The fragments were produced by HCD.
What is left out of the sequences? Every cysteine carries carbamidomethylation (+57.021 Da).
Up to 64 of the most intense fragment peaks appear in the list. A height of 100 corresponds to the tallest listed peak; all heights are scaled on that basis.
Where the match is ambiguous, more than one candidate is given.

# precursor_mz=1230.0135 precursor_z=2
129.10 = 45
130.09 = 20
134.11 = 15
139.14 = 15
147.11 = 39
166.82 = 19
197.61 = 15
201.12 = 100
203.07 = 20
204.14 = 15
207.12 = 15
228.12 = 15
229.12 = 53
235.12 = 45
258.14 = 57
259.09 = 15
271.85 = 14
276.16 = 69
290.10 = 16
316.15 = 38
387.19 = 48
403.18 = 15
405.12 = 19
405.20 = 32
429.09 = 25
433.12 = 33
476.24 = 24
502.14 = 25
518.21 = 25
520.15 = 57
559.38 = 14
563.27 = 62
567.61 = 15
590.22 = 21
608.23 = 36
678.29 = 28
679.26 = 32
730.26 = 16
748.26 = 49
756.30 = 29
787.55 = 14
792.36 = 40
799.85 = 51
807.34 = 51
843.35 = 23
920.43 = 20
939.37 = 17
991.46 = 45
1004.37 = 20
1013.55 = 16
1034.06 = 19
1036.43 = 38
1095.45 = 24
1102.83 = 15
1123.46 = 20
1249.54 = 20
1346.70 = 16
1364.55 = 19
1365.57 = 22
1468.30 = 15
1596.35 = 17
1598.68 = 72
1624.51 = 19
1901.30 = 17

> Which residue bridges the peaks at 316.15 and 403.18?
The separation is 87.03, consistent with serine (S) at residue mass 87.03.

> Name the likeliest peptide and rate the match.
DLSSDDDLPHDEEALEDSAEEK (confident)

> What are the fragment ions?
201.12 [a(2)]; 1598.68 [y(14)]; 276.16 [y(2)]; 563.27 [y(5)]; 258.14 [y(2)-H2O]; 229.12 [b(2)]; 799.85 [y(14)++]; 807.34 [y(7)]; 748.26 [b(7)]; 387.19 [y(3)-H2O]; 991.46 [y(9)]; 235.12 [internal PH]; 129.10 [y(1)-H2O]; 147.11 [y(1)]; 316.15 [b(3)]; 608.23 [internal PHDEE]; 433.12 [internal SDDD]; 405.20 [y(3)]; 678.29 [y(6)]; 518.21 [b(5)]; 1095.45 [b(10)]; 476.24 [y(4)]; 843.35 [b(8)-H2O]; 1249.54 [y(11)]; 203.07 [internal SD]; 130.09 [y(1)-NH3]; 1364.55 [y(12)]; 405.12 [internal SSDD]; 290.10 [internal SSD]; 730.26 [b(7)-H2O]; 259.09 [internal EE]; 207.12 [internal PH-CO]; 403.18 [b(4)]

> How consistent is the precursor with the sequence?
With a calculated m/z of 1230.0144, the error comes to -0.8 ppm.